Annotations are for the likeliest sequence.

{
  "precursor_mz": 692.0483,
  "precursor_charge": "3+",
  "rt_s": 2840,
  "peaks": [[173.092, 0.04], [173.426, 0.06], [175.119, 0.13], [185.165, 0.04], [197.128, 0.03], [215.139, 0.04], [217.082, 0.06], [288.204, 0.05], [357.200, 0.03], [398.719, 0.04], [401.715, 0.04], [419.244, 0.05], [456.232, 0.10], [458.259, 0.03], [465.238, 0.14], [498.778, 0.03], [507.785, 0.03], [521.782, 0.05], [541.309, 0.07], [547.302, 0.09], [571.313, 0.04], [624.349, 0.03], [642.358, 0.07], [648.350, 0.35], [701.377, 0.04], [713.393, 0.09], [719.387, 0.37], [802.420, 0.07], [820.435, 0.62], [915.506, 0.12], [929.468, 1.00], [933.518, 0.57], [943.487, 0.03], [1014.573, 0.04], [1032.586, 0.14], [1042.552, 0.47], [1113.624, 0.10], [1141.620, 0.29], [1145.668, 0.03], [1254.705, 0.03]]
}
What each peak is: 173.092 (internal TA), 175.119 (y1), 197.128 (internal LT-H2O), 215.139 (internal LT), 217.082 (internal TD), 288.204 (y2), 357.200 (b7^2+), 398.719 (b8-H2O^2+), 401.715 (y7-H2O^2+), 419.244 (y3), 456.232 (b9-H2O^2+), 458.259 (y8-H2O^2+), 465.238 (b9^2+), 521.782 (b10^2+), 541.309 (b5), 547.302 (y4), 571.313 (b11^2+), 624.349 (b6-H2O), 642.358 (b6), 648.350 (y5), 701.377 (y6-H2O), 713.393 (b7), 719.387 (y6), 802.420 (y7-H2O), 820.435 (y7), 915.506 (y8-H2O), 929.468 (b9), 933.518 (y8), 1014.573 (y9-H2O), 1032.586 (y9), 1042.552 (b10), 1113.624 (a11), 1141.620 (b11), 1145.668 (y10), 1254.705 (b12)
Proposed sequence: LRDGVTATDLVLTATQMLR - 0.99
PTMs: none
Share of listed intensity explained: 97%
Backbone bonds with an ion: 13 of 18
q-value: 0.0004
Neutral mass: 2073.123 Da
Residues the ladder does not order: L1-V5, T8-D9

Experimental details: Proteolysis was carried out with trypsin. Data were collected with HCD fragmentation on Orbitrap Fusion.